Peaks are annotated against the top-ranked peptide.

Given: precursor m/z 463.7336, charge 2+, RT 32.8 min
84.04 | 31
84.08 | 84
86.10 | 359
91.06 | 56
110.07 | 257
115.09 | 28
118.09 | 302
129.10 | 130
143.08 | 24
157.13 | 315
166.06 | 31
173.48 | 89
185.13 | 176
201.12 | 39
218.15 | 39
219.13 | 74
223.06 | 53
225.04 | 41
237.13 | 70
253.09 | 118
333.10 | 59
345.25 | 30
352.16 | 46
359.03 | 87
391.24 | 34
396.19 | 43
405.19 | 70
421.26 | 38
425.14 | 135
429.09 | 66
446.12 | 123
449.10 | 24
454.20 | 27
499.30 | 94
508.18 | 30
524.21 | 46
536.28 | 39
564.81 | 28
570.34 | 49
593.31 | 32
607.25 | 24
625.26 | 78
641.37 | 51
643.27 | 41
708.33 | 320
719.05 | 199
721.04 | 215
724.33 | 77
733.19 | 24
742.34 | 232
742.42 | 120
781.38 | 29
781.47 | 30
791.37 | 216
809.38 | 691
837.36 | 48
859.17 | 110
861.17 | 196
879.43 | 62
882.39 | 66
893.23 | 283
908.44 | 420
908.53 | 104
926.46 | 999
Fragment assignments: 118.09 = y1 | 219.13 = y2 | 643.27 = y6 | 742.34 = y7 | 185.13 = b2 | 421.26 = b4 | 536.28 = b5 | 593.31 = b6 | 708.33 = b7 | 809.38 = b8 | 405.19 = b8++ | 201.12 = y2-H2O | 625.26 = y6-H2O | 724.33 = y7-H2O | 791.37 = b8-H2O | 396.19 = b8-H2O++ | 157.13 = a2 | 781.38 = a8 | 926.46 = precursor | 237.13 = internal-VH | 253.09 = internal-HD | 352.16 = internal-VHD | 425.14 = internal-HDGD | 86.10 = imm. L/I | 110.07 = imm. H
Plausible peptides:
#1 ALVHDGDTV | 0.99
Modified residues: none | Elemental formula: C39H63N11O15 | Calculated monoisotopic mass: 925.4505 Da | Precursor mass error: +2.3 ppm | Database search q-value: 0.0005 | Neutral mass: 925.453 Da | Order not shown by the fragments: A1-L2

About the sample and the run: Taxonomy: Homo sapiens. Sample conditions: run type: fraction series; strain: SK-N-MC expressing HLA-A*02:01; material: cells; health: Ewing sarcoma; treatment: untreated; extract: HLA class I peptides (bb7.2 immunoprecipitation); fraction: 2. Measurement was carried out with no protease digestion. Run on Orbitrap Fusion.